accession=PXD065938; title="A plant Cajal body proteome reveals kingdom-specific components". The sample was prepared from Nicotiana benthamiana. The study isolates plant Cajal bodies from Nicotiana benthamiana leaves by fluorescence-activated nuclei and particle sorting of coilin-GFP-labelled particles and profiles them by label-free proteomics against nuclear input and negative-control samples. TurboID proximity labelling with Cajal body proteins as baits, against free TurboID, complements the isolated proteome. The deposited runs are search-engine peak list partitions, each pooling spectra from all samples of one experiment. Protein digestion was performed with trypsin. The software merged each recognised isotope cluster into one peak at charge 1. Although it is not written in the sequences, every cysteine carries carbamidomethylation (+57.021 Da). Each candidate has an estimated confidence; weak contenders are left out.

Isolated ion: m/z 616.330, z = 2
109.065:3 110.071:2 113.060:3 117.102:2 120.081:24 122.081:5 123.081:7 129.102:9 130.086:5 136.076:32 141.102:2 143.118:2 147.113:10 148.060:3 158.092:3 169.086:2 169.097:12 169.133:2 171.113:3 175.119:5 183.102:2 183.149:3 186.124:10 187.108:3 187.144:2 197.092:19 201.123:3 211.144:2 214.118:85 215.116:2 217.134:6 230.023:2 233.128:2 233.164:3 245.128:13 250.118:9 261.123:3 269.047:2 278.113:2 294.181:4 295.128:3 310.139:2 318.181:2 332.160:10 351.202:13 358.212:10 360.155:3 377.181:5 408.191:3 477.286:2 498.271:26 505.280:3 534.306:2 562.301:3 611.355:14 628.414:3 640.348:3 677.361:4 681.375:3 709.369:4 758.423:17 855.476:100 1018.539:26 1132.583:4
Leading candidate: VNYPFIFGFK (high)
Mods: none; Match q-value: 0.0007; Neutral mass: 1230.645 Da
Assigned peaks: immonium F 120.081, y1-18 129.102, y1-17 130.086, immonium Y 136.076, y1 147.113, a2 186.124, b2-17 197.092, b2 214.118, internal PF-28 217.134, internal YP-28 233.128, internal PF 245.128, internal NY-28 250.118, internal YP 261.123, internal NY 278.113, y2 294.181, internal IFG 318.181, y3 351.202, internal PFI 358.212, b3-17 360.155, b3 377.181, internal YPF 408.191, y4 498.271, internal PFIF 505.280, internal PFIFG 562.301, y5 611.355, internal PFIFGF 709.369, y6 758.423, y7 855.476, y8 1018.539, y9 1132.583